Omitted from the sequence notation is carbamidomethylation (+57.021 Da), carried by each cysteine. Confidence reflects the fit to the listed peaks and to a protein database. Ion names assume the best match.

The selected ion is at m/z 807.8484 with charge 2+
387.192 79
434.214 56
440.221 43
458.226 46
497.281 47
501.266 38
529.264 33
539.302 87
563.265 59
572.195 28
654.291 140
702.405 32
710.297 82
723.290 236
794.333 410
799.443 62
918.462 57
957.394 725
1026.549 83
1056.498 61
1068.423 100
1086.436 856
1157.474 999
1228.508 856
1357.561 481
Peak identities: 434.214 is y3 +MQR; 563.265 is y4 +E; 723.290 is y5 +C; 794.333 is y6 +A; 957.394 is y7 +Y; 1086.436 is y8 +E; 1157.474 is y9 +A; 1228.508 is y10 +A; 1357.561 is y11 +E; 387.192 is b4; 458.226 is b5 +A; 529.264 is b6 +A; 1068.423 is y8-H2O; 440.221 is b5-H2O; 501.266 is a6
Likeliest peptide: SGIEAAEYACEMQR (0.99)
Modifications: only the fixed ones | Precursor error: +0.5 ppm | Bond coverage: 9 of 13 | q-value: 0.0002 | Protein: Glutamyl-tRNA(Gln) amidotransferase subunit B, chloroplastic/mitochondrial (GATB, Q9FV81) | Location: 232-245

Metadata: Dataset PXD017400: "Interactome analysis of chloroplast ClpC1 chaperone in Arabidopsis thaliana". Biological source: Arabidopsis thaliana. Recorded for this sample: material: rosette leaf, StrepTactin affinity eluate. The protein sample was treated with trypsin for digestion. Acquisition was done on Q Exactive.